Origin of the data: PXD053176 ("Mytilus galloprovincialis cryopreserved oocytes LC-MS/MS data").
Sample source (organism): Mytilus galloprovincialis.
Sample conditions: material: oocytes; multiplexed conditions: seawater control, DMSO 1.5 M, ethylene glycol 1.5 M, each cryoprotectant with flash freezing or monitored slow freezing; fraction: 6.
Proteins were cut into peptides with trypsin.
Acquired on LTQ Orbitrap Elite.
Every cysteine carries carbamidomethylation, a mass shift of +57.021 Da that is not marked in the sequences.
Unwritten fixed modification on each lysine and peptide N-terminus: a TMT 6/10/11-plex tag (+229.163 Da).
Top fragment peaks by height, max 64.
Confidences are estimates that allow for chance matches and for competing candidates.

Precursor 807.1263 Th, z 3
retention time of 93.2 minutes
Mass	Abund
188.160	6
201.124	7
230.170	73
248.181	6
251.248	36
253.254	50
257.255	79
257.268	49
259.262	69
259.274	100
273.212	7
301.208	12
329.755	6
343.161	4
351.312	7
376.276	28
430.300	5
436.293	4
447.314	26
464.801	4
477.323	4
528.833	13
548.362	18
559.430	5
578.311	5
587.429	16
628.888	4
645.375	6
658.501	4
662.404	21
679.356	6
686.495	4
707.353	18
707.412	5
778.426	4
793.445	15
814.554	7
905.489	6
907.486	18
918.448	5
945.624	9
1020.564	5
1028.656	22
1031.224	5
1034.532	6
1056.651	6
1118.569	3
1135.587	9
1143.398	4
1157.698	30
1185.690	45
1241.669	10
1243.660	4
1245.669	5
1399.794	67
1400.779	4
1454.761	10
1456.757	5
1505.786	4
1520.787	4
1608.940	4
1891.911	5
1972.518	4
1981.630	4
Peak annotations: {"y1": 376.276, "y2": 447.314, "y3": 548.362, "y4": 662.404, "y5": 793.445, "y6": 907.486, "y7": 1020.564, "y8": 1135.587, "b1": 587.429, "b2": 686.495, "b3": 814.554, "b4++": 436.293, "b5++": 464.801, "b6": 1056.651, "b6++": 528.833, "b7": 1185.690, "b9": 1399.794, "y4-NH3": 645.375, "y8-NH3": 1118.569, "a1": 559.430, "a2": 658.501, "a6": 1028.656, "a7": 1157.698, "internal DIN": 343.161, "whole tag": 230.170}
What it could be:
1) KVQGGQEVDINMNTAK [0.99]
PTMs: only the fixed ones | Formula: C95[13C]12H182N25[15N]3O32S | Monoisotopic mass: 2418.3509 Da | Precursor error: +2.5 ppm | Backbone bonds with an ion: 15 of 15 | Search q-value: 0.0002 | Order taken from the database: none